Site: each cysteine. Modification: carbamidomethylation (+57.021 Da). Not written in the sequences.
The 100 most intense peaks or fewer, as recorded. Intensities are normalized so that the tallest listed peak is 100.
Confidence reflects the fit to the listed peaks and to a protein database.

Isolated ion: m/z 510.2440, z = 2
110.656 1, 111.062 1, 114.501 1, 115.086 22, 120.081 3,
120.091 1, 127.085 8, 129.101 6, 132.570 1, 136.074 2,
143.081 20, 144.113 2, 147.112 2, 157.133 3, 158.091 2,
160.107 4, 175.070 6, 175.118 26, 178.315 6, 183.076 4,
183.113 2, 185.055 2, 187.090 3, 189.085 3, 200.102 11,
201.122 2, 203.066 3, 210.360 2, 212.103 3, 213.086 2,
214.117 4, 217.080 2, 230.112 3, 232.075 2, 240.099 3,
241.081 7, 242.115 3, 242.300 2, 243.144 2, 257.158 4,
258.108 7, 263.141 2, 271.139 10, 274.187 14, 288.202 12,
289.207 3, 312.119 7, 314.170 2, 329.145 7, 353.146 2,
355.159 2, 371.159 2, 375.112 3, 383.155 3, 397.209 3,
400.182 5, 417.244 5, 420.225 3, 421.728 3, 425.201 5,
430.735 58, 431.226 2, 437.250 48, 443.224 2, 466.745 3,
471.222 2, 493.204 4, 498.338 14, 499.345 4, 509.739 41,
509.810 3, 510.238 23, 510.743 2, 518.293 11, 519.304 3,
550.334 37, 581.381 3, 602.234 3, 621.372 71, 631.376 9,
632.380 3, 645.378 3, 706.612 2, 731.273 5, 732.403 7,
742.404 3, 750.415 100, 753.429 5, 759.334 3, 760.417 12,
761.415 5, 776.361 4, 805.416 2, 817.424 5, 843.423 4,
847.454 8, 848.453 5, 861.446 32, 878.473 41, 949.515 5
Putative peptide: DSGDM[+15.9949]PLLR
Estimated confidence: 90%
Molecular formula: C41H70N12O16S; Calculated monoisotopic mass: 1018.4753 Da; Backbone bonds with an ion: 5 of 8; Neutral mass: 1018.473 Da; Order taken from the database: D1-S2, G3-D4, P6-L7
Fragment ions:
158.091,y1-NH3
175.070,a2
175.118,y1
185.055,b2-H2O
203.066,b2
288.202,y2
289.207,y2 M+1
375.112,b4
498.338,y4
499.345,y4 M+1
645.378,y5
753.429,y7-CH4SO
817.424,y7
Looks chimeric with: AAQEALYVR (2+), giving b2 143.081, b3 271.139, y2 274.187, b4 400.182, y3 437.250, b5 471.222, y4 550.334, y5 621.372, y6 750.415, y7 878.473

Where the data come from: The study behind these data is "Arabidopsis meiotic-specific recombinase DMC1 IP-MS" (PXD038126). The sample material stems from Arabidopsis thaliana. The study searched for regulators of the meiotic recombinase DMC1 stability in Arabidopsis by anti-FLAG immunoprecipitation-mass spectrometry of DMC1-FLAG transgenic plants, with empty-vector (FLAG) plants used to remove background interactors. Candidate interactors were analysed for GO enrichment and DMC1 ubiquitination sites were mapped. Digestion of the proteins employed trypsin. Acquisition details: instrument Orbitrap Fusion Lumos, fragmentation HCD.